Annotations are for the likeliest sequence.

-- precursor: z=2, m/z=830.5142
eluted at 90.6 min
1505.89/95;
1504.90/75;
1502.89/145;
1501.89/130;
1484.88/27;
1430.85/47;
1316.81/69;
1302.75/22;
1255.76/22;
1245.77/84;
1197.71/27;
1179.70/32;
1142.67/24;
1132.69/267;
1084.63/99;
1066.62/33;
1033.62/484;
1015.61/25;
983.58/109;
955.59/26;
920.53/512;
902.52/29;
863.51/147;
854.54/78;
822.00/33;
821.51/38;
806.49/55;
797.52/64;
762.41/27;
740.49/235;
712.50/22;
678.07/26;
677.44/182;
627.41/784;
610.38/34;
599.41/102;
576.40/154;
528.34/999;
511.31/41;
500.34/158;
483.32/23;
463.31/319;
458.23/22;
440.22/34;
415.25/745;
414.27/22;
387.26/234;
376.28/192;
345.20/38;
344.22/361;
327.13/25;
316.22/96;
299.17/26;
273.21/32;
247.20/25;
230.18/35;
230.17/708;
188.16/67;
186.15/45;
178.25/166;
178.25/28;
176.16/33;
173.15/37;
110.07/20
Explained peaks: {"376.28": "y1", "463.31": "y2", "576.40": "y3", "677.44": "y4", "806.49": "y5", "863.51": "y6", "920.53": "y7", "1033.62": "y8", "1132.69": "y9", "1245.77": "y10", "1316.81": "y11", "344.22": "b1", "415.25": "b2", "528.34": "b3", "627.41": "b4", "740.49": "b5", "797.52": "b6", "854.54": "b7", "983.58": "b8", "1084.63": "b9", "1197.71": "b10", "902.52": "y7-H2O", "1015.61": "y8-H2O", "511.31": "b3-NH3", "610.38": "b4-NH3", "1066.62": "b9-H2O", "1179.70": "b10-H2O", "316.22": "a1", "387.26": "a2", "500.34": "a3", "599.41": "a4", "712.50": "a5", "955.59": "a8", "821.51": "precursor-H2O++", "822.00": "precursor-NH3++", "230.17": "cleaved tag"}
Match: (tmt)-NALVIGGETLSK(tmt)
Posterior probability: 0.99
Mods: a TMT 6/10/11-plex tag on the N-terminus and a TMT 6/10/11-plex tag on K12
Calculated monoisotopic mass: 1658.9973 Da
Intensity explained: 85%
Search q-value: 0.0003
From protein: Beta-ketoacyl-[acyl-carrier-protein] synthase III (fabH, B8FRS6)
Residues: 134-145
Species: Desulfitobacterium hafniense
Residues whose order the peaks leave open: none

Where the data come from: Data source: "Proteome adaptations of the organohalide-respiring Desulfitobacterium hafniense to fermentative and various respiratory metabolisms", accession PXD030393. Sample from Desulfitobacterium hafniense DCB-2. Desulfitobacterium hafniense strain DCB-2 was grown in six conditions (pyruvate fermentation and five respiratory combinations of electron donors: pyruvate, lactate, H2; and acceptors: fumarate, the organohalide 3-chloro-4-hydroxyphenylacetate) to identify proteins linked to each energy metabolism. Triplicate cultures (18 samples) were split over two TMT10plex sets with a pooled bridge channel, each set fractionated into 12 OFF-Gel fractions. Conditions of this sample: strain: DCB-2; material: cells; extract: OFF-Gel peptide fraction; fraction: 05. Digestion enzyme: trypsin. Instrument used: Orbitrap Fusion Lumos. Fragmentation used: HCD.